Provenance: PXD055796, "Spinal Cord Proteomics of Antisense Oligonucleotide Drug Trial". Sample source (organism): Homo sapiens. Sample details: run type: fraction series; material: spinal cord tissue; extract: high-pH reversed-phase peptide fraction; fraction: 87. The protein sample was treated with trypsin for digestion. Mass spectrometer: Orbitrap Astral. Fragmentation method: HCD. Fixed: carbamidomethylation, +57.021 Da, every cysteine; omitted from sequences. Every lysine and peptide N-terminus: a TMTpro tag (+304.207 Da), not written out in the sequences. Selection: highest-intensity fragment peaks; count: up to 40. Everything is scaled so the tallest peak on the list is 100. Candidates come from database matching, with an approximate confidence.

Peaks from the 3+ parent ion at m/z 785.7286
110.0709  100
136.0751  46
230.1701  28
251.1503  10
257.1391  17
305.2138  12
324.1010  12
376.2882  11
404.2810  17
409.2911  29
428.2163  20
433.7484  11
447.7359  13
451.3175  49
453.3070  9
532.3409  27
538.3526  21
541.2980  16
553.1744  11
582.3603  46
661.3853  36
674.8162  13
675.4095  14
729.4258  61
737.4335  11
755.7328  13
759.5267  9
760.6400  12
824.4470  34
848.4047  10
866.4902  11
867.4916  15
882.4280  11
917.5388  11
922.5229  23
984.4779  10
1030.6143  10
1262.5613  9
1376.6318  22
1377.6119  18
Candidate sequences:
* VQEYCYDNIHFMK | almost certain
Modified residues: only the fixed ones
Monoisotopic mass: 2354.1685 Da
Mass error: -1.9 ppm
Explained intensity: 62%
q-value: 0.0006
Protein's organism: Homo sapiens
Order not fixed by the main ion series: Y6-D7
Marked peaks:
110.0709  100 "immonium H"
136.0751  46 "immonium Y"
230.1701  28 "none"
251.1503  10 "IH internal"
257.1391  17 "none"
305.2138  12 "intact tag"
324.1010  12 "YC internal"
376.2882  11 "a1"
404.2810  17 "b1"
409.2911  29 "none"
428.2163  20 "none"
433.7484  11 "y4²⁺"
447.7359  13 "none"
451.3175  49 "y1"
453.3070  9 "none"
532.3409  27 "b2"
538.3526  21 "none"
541.2980  16 "none"
553.1744  11 "CYDN internal"
582.3603  46 "y2"
661.3853  36 "b3"
674.8162  13 "none"
675.4095  14 "none"
729.4258  61 "y3"
737.4335  11 "none"
755.7328  13 "none"
759.5267  9 "none"
760.6400  12 "none"
824.4470  34 "b4"
848.4047  10 "none"
866.4902  11 "y4"
867.4916  15 "none"
882.4280  11 "none"
917.5388  11 "none"
922.5229  23 "none"
984.4779  10 "b5"
1030.6143  10 "none"
1262.5613  9 "b7"
1376.6318  22 "b8"
1377.6119  18 "none"